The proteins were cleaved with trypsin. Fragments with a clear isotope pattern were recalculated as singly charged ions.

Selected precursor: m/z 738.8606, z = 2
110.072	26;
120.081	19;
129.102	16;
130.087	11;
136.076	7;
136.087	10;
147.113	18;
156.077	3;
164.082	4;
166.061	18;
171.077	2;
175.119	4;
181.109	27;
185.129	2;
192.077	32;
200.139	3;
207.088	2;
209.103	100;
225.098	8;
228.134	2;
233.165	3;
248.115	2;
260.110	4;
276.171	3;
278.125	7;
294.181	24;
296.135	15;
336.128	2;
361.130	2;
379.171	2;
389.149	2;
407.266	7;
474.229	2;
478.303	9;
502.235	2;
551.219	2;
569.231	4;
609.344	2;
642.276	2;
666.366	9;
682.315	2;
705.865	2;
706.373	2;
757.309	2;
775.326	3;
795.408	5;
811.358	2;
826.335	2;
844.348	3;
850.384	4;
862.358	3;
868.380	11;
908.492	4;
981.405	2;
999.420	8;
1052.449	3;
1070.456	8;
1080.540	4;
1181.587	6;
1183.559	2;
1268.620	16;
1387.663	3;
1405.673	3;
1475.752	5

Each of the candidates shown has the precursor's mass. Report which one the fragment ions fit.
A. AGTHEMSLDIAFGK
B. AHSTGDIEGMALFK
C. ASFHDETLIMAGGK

Candidate B, AHSTGDIEGMALFK.

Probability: 0.99
Interpreted peaks: 110.072 is Imm-H, 120.081 is Imm-F, 129.102 is y1-18, 130.087 is y1-17, 147.113 is y1, 181.109 is a2, 185.129 is internal AL, 207.088 is internal HS-18, 209.103 is b2, 225.098 is internal HS, 276.171 is y2-18, 278.125 is b3-18, 294.181 is y2, 296.135 is b3, 379.171 is b4-18, 389.149 is internal EGMA, 407.266 is y3, 478.303 is y4, 551.219 is b6-18, 569.231 is b6, 609.344 is y5, 666.366 is y6, 682.315 is b7, 795.408 is y7, 811.358 is b8, 868.380 is b9, 908.492 is y8, 981.405 is b10-18, 999.420 is b10, 1052.449 is b11-18, 1070.456 is b11, 1080.540 is y10, 1181.587 is y11, 1268.620 is y12, 1387.663 is y13-18, 1405.673 is y13